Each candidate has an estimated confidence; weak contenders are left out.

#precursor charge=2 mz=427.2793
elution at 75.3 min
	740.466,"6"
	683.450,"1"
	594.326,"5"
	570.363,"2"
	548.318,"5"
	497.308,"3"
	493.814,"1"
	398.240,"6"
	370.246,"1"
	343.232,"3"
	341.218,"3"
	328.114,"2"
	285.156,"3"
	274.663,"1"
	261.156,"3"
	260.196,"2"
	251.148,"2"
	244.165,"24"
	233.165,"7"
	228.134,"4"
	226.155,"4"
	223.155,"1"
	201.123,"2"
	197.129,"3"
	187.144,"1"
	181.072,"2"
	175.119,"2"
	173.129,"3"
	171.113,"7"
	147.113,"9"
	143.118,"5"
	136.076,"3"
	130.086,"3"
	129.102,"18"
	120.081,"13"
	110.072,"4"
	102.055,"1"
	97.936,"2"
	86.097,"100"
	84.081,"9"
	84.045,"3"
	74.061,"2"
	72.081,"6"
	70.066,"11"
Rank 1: LGLNIVPK
Certainty: firm
Close rivals: none in contention
Theoretical neutral mass: 852.5433 Da | Mass error: +0.9 ppm | Matched intensity: 76% | Bonds covered: 7 of 7 | Source protein: Phosphatidylinositol 4-kinase type 2 (NEMVEDRAFT_v1g123184, A7SM03) | Position in protein: 112-119 | Measured neutral mass: 852.544 Da
Matched peaks: {"y(1)": 147.11, "y(2)": 244.17, "y(3)": 343.23, "y(5)": 570.36, "y(6)": 683.45, "y(7)": 740.47, "b(2)": 171.11, "b(4)": 398.24, "y(1)-H2O": 129.10, "y(1)-NH3": 130.09, "y(2)-H2O": 226.16, "a(2)": 143.12, "a(4)": 370.25, "internal VP": 197.13, "internal LN": 228.13, "internal GLN": 285.16, "internal LNI": 341.22, "immonium P": 70.07, "immonium V": 72.08, "immonium K-NH3": 84.08, "immonium L/I": 86.10}

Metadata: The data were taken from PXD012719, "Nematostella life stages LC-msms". Species of origin: Nematostella vectensis. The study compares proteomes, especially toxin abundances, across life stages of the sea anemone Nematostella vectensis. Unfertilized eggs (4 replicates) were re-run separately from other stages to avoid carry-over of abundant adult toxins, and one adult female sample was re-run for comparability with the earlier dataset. The proteins had been digested by trypsin. Instrument: Q Exactive (fragmentation by HCD).